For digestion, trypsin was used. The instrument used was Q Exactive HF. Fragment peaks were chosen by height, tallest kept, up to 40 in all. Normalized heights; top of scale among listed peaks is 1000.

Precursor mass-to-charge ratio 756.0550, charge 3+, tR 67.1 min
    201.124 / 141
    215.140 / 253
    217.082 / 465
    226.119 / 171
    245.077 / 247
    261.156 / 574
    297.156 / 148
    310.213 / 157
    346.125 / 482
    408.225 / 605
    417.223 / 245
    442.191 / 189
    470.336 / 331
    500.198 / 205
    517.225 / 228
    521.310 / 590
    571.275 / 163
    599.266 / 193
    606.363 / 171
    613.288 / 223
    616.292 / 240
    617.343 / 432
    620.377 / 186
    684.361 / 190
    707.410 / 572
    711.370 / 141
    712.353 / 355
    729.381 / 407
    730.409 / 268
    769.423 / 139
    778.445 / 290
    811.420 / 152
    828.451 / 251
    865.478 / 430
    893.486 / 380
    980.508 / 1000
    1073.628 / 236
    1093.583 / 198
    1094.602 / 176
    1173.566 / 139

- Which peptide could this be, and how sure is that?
  VSSDNLLVTDEIDSASVLFNK (confidence 99%)

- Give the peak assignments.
  y9 980.51, y3 408.23, y4 521.31, y2 261.16, y6 707.41, TDE internal 346.13, TD internal 217.08, y8 865.48, b7 729.38, b7-NH3 712.35, y7 778.45, b8 828.45, DE internal 245.08, b6 616.29, y10 1093.58, b6-NH3 599.27, y5 620.38, b8-NH3 811.42, VT internal 201.12, b7-H2O 711.37, b11 1173.57

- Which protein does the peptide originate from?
  Acidic juvenile hormone-suppressible protein 1 (LOC113516266, A0ABM3N002), residues 570 to 590; the same sequence is also encoded elsewhere (other genes: 1).

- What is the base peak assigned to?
  m/z 980.508 represents y9, namely the last 9 residues (DSASVLFNK), charge 1+.

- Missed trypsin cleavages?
  No.